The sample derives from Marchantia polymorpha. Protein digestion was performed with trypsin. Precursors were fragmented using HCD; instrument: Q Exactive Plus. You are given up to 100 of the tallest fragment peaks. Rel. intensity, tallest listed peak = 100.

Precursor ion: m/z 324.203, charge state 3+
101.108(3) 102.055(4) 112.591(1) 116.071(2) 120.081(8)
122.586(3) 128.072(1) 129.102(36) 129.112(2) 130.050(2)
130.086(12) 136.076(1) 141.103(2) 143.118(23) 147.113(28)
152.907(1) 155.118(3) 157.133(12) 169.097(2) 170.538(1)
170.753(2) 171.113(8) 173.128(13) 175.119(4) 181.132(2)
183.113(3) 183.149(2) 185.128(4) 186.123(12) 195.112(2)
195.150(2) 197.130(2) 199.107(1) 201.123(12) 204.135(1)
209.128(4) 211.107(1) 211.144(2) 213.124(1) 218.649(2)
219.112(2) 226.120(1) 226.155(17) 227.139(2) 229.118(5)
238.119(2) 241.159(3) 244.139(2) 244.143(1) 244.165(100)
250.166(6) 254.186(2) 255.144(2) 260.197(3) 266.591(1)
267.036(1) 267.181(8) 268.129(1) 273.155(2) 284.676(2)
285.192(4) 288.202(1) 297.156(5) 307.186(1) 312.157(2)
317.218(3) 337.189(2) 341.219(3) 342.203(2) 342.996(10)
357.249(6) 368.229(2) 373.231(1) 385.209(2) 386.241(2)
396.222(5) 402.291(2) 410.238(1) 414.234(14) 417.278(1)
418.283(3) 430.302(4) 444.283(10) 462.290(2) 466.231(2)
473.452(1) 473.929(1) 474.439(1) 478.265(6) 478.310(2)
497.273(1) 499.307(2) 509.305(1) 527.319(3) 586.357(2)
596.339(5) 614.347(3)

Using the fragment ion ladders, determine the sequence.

The uncharged mass of the precursor at m/z 324.203 (3+) is 969.587 Da.

y ladder (C-terminus first), start = water + proton (19.018):
y1 147.113: +128.095 = K
y2 244.165: +97.052 = P
y3 357.249: +113.084 = L/I
y4 444.283: +87.034 = S
From the end of the y ladder to the whole peptide (MH+): 526.31 = an open gap

For the b series, read from the N-terminus and start from a proton (1.007):
b2 186.123: +185.116 = a gap that may be G + K (this step gives no order)
b3 285.192: +99.069 = V
b4 414.234: +129.042 = E
b5 527.319: +113.085 = L/I
b6 614.347: +87.028 = S
Spacing between the final b ion and MH+ minus water: 338.24 = an open gap

So far the sequence reads {185.116}VELSLPK, with masses in place of the unread parts. L = Leu or Ile.

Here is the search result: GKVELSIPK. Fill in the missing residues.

- GK: calculated 185.116, observed 185.116
The whole peptide comes to 969.586 Da, against 969.587 measured.

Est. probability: 99%
Assignments: imm(K) (101.108), imm(E) (102.055), y2++ (122.586), y1-H2O+ (129.102), y1-NH3+ (130.086), y1+ (147.113), b2-NH3+ (169.097), int. LS-CO (173.128), int. LS-H2O (183.113), int. IP-CO (183.149), b2+ (186.123), b4-NH3++ (199.107), int. LS (201.123), int. VE-H2O (211.107), int. IP (211.144), y2-H2O+ (226.155), y2-NH3+ (227.139), int. VE (229.118), y2+ (244.165), b3-H2O+ (267.181), b3+ (285.192), int. VEL (342.203), y3+ (357.249), a4+ (386.241), b4-H2O+ (396.222), b4+ (414.234), y4+ (444.283), b5-H2O+ (509.305), b5+ (527.319), a6+ (586.357), b6-H2O+ (596.339), b6+ (614.347)